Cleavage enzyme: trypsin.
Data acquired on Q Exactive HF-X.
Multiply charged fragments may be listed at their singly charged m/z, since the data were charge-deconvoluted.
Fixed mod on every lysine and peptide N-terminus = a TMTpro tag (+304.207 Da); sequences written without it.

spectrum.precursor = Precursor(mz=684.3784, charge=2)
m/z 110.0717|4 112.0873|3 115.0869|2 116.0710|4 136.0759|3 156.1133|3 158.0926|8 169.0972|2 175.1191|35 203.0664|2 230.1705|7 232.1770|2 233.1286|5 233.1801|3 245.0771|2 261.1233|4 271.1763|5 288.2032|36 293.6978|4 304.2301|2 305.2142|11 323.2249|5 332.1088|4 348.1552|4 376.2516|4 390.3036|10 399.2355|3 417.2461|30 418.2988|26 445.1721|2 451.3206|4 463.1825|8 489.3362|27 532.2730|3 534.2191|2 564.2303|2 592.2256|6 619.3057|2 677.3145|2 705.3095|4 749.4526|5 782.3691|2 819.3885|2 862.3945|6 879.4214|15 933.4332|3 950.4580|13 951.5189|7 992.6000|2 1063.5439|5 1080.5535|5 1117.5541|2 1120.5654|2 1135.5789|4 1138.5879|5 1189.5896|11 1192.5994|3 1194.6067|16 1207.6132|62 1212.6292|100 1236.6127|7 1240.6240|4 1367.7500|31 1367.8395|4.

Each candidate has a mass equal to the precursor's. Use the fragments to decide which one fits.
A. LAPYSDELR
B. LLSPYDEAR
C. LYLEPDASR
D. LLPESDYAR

A, sequence LAPYSDELR.

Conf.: 0.99
What each peak is: 175.12: y1; 288.20: y2; 417.25: y3; 532.27: y4; 619.31: y5; 782.37: y6; 879.42: y7; 950.46: y8; 418.30: b1; 489.34: b2; 749.45: b4; 951.52: b6; 1080.55: b7; 158.09: y1-NH3; 271.18: y2-NH3; 399.24: y3-H2O; 862.39: y7-NH3; 933.43: y8-NH3; 390.30: a1; 1367.75: precursor; 332.11: int SDE; 348.16: int PYS; 463.18: int PYSD; 592.23: int PYSDE; 705.31: int PYSDEL; 112.09: R-NH3 immonium; 136.08: Y immonium; 305.21: cleaved tag